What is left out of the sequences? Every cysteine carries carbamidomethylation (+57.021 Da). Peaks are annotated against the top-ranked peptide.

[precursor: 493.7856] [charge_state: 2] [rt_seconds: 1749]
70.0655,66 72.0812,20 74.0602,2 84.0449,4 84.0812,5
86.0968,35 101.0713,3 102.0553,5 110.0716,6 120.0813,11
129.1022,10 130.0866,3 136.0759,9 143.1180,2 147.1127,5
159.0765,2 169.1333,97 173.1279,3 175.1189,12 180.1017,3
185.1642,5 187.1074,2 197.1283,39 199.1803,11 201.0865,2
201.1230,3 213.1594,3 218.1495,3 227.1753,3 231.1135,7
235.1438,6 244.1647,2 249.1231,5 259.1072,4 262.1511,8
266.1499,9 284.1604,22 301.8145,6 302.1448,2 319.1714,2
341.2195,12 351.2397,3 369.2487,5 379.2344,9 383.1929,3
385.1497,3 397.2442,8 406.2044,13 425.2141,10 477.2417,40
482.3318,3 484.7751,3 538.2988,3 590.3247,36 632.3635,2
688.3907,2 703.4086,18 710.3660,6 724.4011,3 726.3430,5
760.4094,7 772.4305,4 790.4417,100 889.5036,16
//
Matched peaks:
175.12  y(1) +R
319.17  y(3) +SG
406.20  y(4) +S
477.24  y(5) +A
590.32  y(6) +L
703.41  y(7) +L
790.44  y(8) +S
889.50  y(9) +V
197.13  b(2) +PV
284.16  b(3) +S
397.24  b(4) +L
302.14  y(3)-NH3
772.43  y(8)-H2O
266.15  b(3)-H2O
379.23  b(4)-H2O
169.13  a(2)
369.25  a(4)
484.78  precursor-H2O++
159.08  internal AS
173.13  internal SL-CO
187.11  internal VS
199.18  internal LL-CO
201.12  internal SL
227.18  internal LL
70.07  P immonium
72.08  V immonium
86.10  L/I immonium
Interpretation: PVSLLASSGR
Probability: 99%
PTMs: none
Calculated mass: 985.5556 Da
Precursor mass error: +1.0 ppm
Share of listed intensity explained: 76%
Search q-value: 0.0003
Protein: Rhamnogalacturonase A/B/Epimerase-like pectate lyase domain-containing protein (SMACR_03480, A0A8S8ZWV1)
Protein positions: 364-373
Taxon: Sordaria macrospora
Observed mass: 985.557 Da

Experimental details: This sample is of Sordaria macrospora origin. Digestion enzyme: trypsin.